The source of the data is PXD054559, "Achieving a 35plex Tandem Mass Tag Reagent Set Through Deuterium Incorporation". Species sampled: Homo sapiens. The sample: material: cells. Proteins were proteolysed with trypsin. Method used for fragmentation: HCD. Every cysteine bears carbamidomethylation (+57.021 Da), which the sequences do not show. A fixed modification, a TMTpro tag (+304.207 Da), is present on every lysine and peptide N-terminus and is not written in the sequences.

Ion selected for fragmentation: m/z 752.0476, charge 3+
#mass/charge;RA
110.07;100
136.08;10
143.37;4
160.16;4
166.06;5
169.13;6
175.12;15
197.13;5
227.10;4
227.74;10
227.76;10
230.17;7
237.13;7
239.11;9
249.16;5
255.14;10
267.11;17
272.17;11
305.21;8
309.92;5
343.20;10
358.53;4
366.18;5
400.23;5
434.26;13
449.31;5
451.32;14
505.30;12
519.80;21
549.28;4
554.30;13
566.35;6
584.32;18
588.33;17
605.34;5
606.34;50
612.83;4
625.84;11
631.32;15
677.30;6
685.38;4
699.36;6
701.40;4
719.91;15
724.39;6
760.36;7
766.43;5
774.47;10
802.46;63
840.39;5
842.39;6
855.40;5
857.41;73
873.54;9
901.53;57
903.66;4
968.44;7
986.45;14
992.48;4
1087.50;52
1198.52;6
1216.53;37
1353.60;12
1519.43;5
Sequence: EATPVVHETEPESGSQPR (confidence 99%)
Error: +0.5 ppm
Bonds covered: 14 of 17
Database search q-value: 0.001
Protein: Protein PRRC2C (PRRC2C, Q9Y520)
Protein positions: 639-656
Measured neutral mass: 2253.121 Da
Stretches of unproven order: P4-V5, S13-S15
Annotation: 110.07 (Imm-H), 169.13 (internal PV-28), 175.12 (y(1)), 197.13 (internal PV), 227.10 (internal EP), 237.13 (internal VH), 239.11 (internal HE-28), 255.14 (y(2)-17), 267.11 (internal HE), 272.17 (y(2)), 305.21 (intact tag), 366.18 (internal VHE), 400.23 (y(3)), 434.26 (b(1)), 505.30 (b(2)), 519.80 (b(7)^2), 584.32 (b(8)^2), 588.33 (b(3)-18), 606.34 (b(3)), 625.84 (b(9)-18^2), 631.32 (y(6)), 677.30 (y(12)^2), 685.38 (b(4)-18), 699.36 (b(10)^2), 760.36 (y(7)), 774.47 (a(5)), 802.46 (b(5)), 857.41 (y(8)), 873.54 (a(6)), 901.53 (b(6)), 968.44 (y(9)-18), 986.45 (y(9)), 1087.50 (y(10)), 1216.53 (y(11)), 1353.60 (y(12))